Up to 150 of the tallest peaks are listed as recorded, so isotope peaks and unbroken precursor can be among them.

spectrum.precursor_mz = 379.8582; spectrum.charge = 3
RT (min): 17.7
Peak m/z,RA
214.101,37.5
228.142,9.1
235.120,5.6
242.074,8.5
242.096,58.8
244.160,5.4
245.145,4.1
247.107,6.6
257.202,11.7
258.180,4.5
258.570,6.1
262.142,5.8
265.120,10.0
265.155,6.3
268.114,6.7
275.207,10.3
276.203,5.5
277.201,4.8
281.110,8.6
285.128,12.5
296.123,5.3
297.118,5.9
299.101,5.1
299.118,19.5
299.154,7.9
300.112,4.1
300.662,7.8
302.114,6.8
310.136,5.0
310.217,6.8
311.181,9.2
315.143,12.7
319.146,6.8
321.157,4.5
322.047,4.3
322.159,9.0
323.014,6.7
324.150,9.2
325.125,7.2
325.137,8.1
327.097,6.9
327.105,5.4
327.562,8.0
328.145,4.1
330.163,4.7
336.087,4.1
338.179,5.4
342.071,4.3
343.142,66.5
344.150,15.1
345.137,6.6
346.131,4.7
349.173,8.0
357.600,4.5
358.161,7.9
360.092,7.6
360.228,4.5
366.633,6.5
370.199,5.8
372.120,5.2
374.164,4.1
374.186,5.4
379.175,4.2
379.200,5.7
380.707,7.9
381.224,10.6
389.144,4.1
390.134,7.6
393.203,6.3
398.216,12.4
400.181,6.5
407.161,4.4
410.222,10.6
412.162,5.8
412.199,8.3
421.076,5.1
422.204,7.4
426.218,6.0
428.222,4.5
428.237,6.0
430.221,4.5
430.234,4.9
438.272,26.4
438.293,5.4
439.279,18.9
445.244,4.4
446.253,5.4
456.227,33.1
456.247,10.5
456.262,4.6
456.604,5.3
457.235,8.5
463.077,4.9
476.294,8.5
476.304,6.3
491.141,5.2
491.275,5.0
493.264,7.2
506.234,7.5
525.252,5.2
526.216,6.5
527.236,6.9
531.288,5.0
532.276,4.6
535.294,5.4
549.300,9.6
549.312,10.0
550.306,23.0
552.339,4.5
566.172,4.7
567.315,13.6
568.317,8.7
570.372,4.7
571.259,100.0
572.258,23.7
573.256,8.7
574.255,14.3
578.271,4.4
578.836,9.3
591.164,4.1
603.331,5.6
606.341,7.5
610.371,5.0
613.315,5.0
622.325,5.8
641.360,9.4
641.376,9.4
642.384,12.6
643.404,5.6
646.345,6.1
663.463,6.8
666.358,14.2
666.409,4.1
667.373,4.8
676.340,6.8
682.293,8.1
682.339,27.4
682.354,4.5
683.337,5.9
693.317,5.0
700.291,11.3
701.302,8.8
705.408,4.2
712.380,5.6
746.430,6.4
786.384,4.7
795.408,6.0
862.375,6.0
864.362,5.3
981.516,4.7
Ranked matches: {"QMT[Dehydrated]LDEYKK": 0.85}
Theoretical neutral mass: 1136.5536 Da | Stretches of unproven order: Q1-T3
Peaks accounted for:
275.21 → y2
438.27 → y3
567.32 → y4
682.34 → y5
398.22 → y6++
343.14 → b3
456.23 → b4
571.26 → b5
700.29 → b6
258.18 → y2-NH3
549.30 → y4-H2O
242.10 → b2-H2O
325.14 → b3-H2O
682.29 → b6-H2O
315.14 → a3
374.19 → parent-NH3+++
358.16 → int LDE
568.32 → y4 isotope
572.26 → b5 isotope
573.26 → b5 2nd isotope
683.34 → y5 isotope

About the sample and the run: organism=Adineta vaga. Sample details: material: whole animal soluble protein extract. The digest was prepared with trypsin. Instrument | timsTOF Pro.